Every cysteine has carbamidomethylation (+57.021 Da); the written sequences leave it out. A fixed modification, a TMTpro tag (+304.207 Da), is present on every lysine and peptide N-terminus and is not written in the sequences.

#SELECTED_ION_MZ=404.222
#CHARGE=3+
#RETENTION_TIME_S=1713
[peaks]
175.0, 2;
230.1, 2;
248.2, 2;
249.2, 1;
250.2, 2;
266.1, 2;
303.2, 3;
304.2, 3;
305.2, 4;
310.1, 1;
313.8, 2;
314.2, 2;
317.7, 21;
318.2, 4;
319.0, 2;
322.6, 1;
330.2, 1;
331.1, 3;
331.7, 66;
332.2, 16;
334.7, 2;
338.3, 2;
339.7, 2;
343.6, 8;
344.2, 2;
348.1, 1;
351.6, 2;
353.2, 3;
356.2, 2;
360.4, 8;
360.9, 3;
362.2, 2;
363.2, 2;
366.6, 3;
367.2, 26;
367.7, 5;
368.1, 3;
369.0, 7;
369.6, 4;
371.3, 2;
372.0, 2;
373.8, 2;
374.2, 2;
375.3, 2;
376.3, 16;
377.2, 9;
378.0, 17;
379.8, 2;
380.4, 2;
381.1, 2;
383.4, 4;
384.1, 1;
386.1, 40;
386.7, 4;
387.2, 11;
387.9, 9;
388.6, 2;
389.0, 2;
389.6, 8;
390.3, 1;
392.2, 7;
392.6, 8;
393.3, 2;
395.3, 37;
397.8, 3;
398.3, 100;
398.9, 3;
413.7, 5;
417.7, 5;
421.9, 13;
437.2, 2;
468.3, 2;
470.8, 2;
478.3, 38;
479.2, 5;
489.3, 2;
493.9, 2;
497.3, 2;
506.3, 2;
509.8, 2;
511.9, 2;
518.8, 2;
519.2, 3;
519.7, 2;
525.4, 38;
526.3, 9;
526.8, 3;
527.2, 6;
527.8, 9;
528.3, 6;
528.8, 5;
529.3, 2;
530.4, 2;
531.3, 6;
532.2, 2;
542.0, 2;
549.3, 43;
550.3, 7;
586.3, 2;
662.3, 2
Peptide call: GYHATTTR
Probability correct: 98%
Competing matches: n/a
Calculated monoisotopic mass: 1209.6427 Da
Explained intensity: 45%
Bond coverage: 4 of 7
Precursor neutral mass: 1209.644 Da
Order not shown by the fragments: T5-R8
Explained peaks: 331.7 is b3^2+ | 343.6 is y6^2+ | 362.2 is b1 | 367.2 is b4^2+ | 398.3 is parent-18^3+ | 478.3 is y4 | 479.2 is y4 M+1 | 525.4 is b2 | 526.3 is b2 M+1 | 549.3 is y5 | 550.3 is y5 M+1

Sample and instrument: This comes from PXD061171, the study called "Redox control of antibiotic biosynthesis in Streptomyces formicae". Sample origin: Streptomyces formicae. Conditions of this sample: material: whole-cell biomass; medium: SFM agar; time: 5 days growth. Cleavage enzyme: trypsin. Instrument and fragmentation method: Orbitrap Eclipse, CID. Fragment m/z values are accurate only to about 0.5.